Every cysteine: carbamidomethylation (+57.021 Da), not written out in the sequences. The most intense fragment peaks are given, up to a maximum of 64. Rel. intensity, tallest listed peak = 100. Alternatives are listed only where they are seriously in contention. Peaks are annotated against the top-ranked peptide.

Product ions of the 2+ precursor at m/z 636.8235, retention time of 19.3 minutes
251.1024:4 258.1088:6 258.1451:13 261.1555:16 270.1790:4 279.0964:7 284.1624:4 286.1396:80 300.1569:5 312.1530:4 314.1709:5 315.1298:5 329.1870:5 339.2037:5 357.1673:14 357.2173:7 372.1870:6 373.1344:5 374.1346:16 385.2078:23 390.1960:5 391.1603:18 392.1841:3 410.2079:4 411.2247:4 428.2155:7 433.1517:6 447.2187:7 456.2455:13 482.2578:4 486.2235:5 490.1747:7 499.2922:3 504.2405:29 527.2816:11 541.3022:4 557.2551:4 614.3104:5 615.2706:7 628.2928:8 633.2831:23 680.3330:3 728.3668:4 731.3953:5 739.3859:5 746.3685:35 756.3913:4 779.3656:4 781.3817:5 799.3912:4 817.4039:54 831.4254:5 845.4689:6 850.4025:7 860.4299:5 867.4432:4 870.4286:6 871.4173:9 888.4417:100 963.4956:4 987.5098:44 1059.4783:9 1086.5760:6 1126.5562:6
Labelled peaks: 261.1555: y2; 390.1960: y3; 447.2187: y4; 504.2405: y5; 633.2831: y6; 746.3685: y7; 817.4039: y8; 888.4417: y9; 987.5098: y10; 1086.5760: y11; 286.1396: b3; 385.2078: b4; 456.2455: b5; 527.2816: b6; 372.1870: y3-H2O; 615.2706: y6-H2O; 799.3912: y8-H2O; 870.4286: y9-H2O; 871.4173: y9-NH3; 258.1451: a3; 270.1790: VVA internal; 300.1569: LEG internal; 314.1709: DVV internal; 373.1344: EGGE internal
Ranking: {"ADVVAALEGGEKN": 0.99}
Formula: C53H89N15O21
Calculated mass: 1271.6357 Da
Matched intensity: 69%
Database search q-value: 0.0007
Order taken from the database: A1-D2, K12-N13

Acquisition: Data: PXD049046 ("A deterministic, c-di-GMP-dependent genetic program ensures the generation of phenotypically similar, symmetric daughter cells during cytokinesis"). Species sampled: Myxococcus xanthus. Cells with biotin 100 µM and cephalexin 35 µg/ml for 4 h; RIPA lysis, streptavidin bead enrichment, on-bead trypsin digest, C18 desalting; nanoLC C18 40 min gradient, Orbitrap Exploris 480, data-dependent acquisition. Sample conditions: material: cells; treatment: biotin 100 µM and cephalexin 35 µg/ml; time: 4 h; medium: 1% CTT liquid medium; extract: streptavidin enrichment of biotinylated proteins, on-bead tryptic digest. Proteins were proteolysed with trypsin. How were the spectra acquired? On Orbitrap Exploris 480, using HCD.